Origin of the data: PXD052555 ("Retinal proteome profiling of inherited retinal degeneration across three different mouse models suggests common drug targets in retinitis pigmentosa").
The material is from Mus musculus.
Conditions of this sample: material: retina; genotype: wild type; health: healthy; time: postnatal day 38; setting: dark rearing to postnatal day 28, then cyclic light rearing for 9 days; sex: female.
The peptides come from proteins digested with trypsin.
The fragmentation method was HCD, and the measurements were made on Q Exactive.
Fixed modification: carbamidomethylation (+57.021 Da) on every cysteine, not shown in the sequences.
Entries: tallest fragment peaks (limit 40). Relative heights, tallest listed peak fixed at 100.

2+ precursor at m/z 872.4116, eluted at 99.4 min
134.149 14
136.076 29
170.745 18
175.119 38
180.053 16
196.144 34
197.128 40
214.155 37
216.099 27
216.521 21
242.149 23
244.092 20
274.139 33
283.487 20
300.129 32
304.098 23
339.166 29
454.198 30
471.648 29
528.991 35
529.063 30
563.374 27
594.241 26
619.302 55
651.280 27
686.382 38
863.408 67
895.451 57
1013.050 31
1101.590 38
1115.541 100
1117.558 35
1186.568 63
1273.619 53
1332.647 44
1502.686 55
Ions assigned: immonium Y 136.08; y1 175.12; a2 214.16; internal SAG 216.10; b2 242.15; b3-NH3 339.17; b4-NH3 454.20; y5 619.30; parent-H2O 2+ 863.41; y7 895.45; y9 1115.54; y10 1186.57; y11 1273.62; y13 1502.69
Leading candidate: QLNDSAGYYLSDLER, probability 0.99
Modifications: none
Precursor error: -1.4 ppm
Share of listed intensity explained: 51%
Measured neutral mass: 1742.809 Da
Order not fixed by the main ion series: Q1-L2, N3-D4, G7-Y8, Y9-L10, S11-E14